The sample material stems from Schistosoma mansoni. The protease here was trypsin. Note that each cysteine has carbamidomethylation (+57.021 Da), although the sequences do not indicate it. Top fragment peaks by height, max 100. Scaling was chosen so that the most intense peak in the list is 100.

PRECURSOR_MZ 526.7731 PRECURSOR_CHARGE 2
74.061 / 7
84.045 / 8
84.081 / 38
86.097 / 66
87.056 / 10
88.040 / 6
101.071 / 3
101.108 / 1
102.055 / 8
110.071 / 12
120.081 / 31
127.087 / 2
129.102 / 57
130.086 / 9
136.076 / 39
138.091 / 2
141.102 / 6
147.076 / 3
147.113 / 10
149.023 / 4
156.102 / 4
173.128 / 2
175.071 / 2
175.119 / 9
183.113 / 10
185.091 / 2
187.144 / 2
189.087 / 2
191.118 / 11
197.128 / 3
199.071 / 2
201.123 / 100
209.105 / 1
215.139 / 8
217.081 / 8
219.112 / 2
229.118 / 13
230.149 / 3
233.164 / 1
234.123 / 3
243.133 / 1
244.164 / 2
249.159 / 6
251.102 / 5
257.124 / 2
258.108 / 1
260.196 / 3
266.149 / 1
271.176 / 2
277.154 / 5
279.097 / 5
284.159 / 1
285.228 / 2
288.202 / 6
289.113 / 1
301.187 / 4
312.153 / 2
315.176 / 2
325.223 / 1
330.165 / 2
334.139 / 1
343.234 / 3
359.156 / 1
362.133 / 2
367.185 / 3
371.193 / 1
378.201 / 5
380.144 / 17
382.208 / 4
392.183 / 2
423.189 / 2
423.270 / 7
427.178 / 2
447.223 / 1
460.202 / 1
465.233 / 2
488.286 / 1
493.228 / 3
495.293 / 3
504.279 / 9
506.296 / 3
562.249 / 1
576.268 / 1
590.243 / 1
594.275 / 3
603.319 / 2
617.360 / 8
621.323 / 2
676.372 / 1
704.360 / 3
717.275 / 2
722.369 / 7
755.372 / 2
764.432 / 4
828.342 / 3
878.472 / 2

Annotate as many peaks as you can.
y1 175.119
y2 288.202
y4 504.279
y5 617.360
y6 764.432
y7 878.472
b2 175.071
b3 289.113
y2-NH3 271.176
a2 147.076
int ISE-H2O 312.153
int ISE 330.165
E-H2O immonium 84.045
L/I immonium 86.097
N immonium 87.056
E immonium 102.055
F immonium 120.081

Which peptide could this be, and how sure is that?
SSNFISELR, 99%

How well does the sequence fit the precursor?
Calculation gives m/z 526.7722, hence an error of +1.7 ppm.